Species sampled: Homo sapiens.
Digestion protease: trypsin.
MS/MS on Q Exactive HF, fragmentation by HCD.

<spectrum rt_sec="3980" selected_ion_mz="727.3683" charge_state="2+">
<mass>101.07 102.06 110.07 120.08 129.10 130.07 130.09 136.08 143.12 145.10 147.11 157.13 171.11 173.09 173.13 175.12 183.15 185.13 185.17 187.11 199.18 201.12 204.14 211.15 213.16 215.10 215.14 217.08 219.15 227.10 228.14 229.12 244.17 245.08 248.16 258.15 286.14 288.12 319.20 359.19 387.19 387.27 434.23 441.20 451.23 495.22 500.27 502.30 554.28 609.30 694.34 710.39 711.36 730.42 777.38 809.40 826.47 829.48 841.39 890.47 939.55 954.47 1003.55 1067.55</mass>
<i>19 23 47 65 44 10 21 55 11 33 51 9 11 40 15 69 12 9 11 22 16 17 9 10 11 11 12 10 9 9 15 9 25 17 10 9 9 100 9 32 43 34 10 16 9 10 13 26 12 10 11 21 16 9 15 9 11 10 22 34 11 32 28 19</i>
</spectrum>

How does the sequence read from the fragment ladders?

With m/z 727.3683 and charge 2+, the precursor has a neutral mass of 1452.722 Da.

The y ions, taken from the C-terminus, build up from water plus a proton (19.018):
y1 147.11: +128.09 = K
y2 248.16: +101.05 = T
y3 319.20: +71.04 = A
y4 434.23: +115.03 = D
y6 694.34: +260.11 = possibly L/I + M(+15.99), or P + Y (order not shown)
y7 841.39: +147.05 = M(+15.99)
y8 954.47: +113.08 = L/I
y9 1067.55: +113.08 = L/I
Whole peptide (MH+) minus the last y ion: 386.18 = a gap, left open

b ladder, read from the N-terminal end, beginning with a proton (1.007):
b2 173.09: +172.08 = possibly A + T (order not shown)
b3 288.12: +115.03 = D
b4 387.19: +99.07 = V
b5 500.27: +113.08 = L/I

Sequence with mass gaps: [gap 172.08]DVLLM(+15.99)[gap 260.11]DATK. L is written for L/I.

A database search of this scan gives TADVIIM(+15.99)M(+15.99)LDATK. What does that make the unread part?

Gap 172.08 -> TA (172.085)
Gap 260.11 -> M(+15.99)L (260.119)
Calculated mass 1452.720 Da; observed 1452.722 Da.

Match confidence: 99%
Interpreted peaks: 147.11: y1, 248.16: y2, 319.20: y3, 434.23: y4, 694.34: y6, 841.39: y7, 954.47: y8, 1067.55: y9, 173.09: b2, 288.12: b3, 387.19: b4, 500.27: b5, 129.10: y1-H2O, 130.09: y1-NH3, 777.38: y7-CH4SO, 890.47: y8-CH4SO, 1003.55: y9-CH4SO, 145.10: a2, 359.19: a4, 286.14: internal-ADV